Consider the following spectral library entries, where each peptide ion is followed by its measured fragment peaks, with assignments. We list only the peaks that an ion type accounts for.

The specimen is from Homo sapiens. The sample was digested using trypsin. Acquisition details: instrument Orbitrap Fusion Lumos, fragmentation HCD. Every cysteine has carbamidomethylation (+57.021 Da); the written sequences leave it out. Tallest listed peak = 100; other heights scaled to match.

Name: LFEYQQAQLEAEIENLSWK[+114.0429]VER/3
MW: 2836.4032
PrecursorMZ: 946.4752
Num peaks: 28
175.12 12 y1
201.09 15 internal-EA
233.16 75 a2
261.16 73 b2
277.12 17 internal-FE
304.16 18 y2
390.20 38 b3
403.23 27 y3
553.27 16 b4
645.37 20 y4
681.32 25 b5
831.45 52 y5
915.47 16 y14^2
918.48 100 y6
1008.48 23 b8
1031.57 38 y7
1070.55 24 y17-NH3^2
1145.62 55 y8
1258.64 18 b20-H2O^2
1274.65 96 y9
1321.63 16 b11
1387.73 40 y10
1388.73 41 y10 M+1
1450.70 20 b12
1516.79 25 y11
1587.80 22 y12
1716.84 25 y13
1717.85 37 y13 M+1
Certainty: confident

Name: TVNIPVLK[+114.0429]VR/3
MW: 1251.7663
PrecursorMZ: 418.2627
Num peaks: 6
173.13 100 a2
175.12 61 y1
315.17 72 b3
516.33 39 y3
629.41 62 y4
825.53 61 y6
Certainty: confident